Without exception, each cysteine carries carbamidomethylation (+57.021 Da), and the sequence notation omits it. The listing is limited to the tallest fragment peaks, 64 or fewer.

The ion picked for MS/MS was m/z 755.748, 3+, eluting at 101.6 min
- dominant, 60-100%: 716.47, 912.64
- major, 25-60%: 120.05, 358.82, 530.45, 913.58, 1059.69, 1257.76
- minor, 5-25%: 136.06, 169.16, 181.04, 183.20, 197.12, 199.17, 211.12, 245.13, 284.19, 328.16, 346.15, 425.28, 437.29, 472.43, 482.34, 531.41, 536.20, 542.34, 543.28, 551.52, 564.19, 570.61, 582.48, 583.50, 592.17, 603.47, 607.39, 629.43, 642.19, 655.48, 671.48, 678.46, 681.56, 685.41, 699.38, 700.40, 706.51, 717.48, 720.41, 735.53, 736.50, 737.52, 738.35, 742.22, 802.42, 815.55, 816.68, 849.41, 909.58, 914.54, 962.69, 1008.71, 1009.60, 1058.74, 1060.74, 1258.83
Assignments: 120.05 [imm(F)] | 169.16 [b_2-H2O+] | 358.82 [y_6++] | 472.43 [y_4+] | 530.45 [y_9++] | 629.43 [y_11++] | 671.48 [a_8+] | 699.38 [b_8+] | 716.47 [y_6+] | 717.48 [y_6+ isotope] | 735.53 [y_13++] | 815.55 [y_7+] | 816.68 [y_7+ isotope] | 909.58 [b_10+] | 912.64 [y_8+] | 913.58 [y_8+ isotope] | 1008.71 [b_11+] | 1009.60 [b_11+ isotope] | 1059.69 [y_9+] | 1060.74 [y_9+ isotope] | 1257.76 [y_11+] | 1258.83 [y_11+ isotope]
Possible identities:
1. VSSPVSAAPLVPTFPVPFAPER, probability 90%
Formula: C107H165N25O29; Theoretical neutral mass: 2264.2205 Da; Bonds covered: 9 of 21; Protein: RFTS domain-containing protein (TGME49_228120, S8GFS8); Residues: 197-218; Taxon: Toxoplasma gondii; Residues whose order the peaks leave open: V1-A8, P12-T13, P17-F18, A19-R22

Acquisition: Origin (species): Toxoplasma gondii. Proteolytic enzyme: trypsin. Recorded on Orbitrap Eclipse. Fragment masses are of low resolution, good to about 0.5 m/z.